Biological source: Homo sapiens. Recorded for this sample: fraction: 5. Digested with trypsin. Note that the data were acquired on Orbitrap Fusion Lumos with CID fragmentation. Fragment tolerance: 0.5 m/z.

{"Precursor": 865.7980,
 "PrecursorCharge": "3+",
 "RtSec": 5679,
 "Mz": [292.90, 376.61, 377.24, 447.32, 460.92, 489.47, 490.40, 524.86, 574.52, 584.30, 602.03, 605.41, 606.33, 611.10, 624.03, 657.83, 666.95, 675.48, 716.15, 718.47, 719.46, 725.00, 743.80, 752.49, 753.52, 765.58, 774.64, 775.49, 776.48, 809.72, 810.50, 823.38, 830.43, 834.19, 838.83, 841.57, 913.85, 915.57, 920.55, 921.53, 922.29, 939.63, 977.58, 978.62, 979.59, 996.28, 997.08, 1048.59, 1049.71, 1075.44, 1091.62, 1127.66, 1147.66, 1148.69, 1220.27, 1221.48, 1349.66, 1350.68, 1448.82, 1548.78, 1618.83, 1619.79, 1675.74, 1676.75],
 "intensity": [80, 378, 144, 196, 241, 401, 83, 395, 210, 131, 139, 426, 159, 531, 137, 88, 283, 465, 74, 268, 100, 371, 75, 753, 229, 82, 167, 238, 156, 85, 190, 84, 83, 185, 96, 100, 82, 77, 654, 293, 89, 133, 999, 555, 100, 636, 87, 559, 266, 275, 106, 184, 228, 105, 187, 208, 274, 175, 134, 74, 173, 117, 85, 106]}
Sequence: [TMT6plex]-IFDLGSDNEEVVAGPAPAHAK[TMT6plex] 99%
Chemical formula: C110[13C]8H185N27[15N]2O36 | Theoretical neutral mass: 2594.3746 Da | Intensity explained: 75% | Bonds covered: 13 of 20 | Protein: F-box/WD repeat-containing protein 5 (FBXW5, Q969U6) | Observed mass: 2594.372 Da | Order not shown by the fragments: I1-D3, S6-N8, A13-G14, P17-A18, A20-K21
Peak annotations: 292.90 = y3^2, 447.32 = y2, 460.92 = y7^2, 489.47 = y8^2 or b7^2, 524.86 = y9^2, 574.52 = y10^2, 584.30 = y3, 605.41 = b3, 606.33 = b3+i, 611.10 = b9^2, 624.03 = y11^2, 675.48 = b10^2, 716.15 = b11-H2O^2, 718.47 = b4, 719.46 = b4+i, 725.00 = b11^2, 743.80 = y13-H2O^2, 752.49 = y5, 753.52 = y5+i, 765.58 = b12-H2O^2, 774.64 = b12^2, 775.49 = b5, 823.38 = y6, 838.83 = b14^2, 920.55 = y7, 921.53 = y7+i, 939.63 = y17^2, 977.58 = y8 or b7, 996.28 = y18^2, 1048.59 = y9, 1049.71 = y9+i, 1075.44 = b19^2, 1091.62 = b8, 1147.66 = y10, 1148.69 = y10+i, 1349.66 = b10, 1350.68 = b10+i, 1448.82 = b11, 1618.83 = b13 or y14, 1675.74 = b14, 1676.75 = b14+i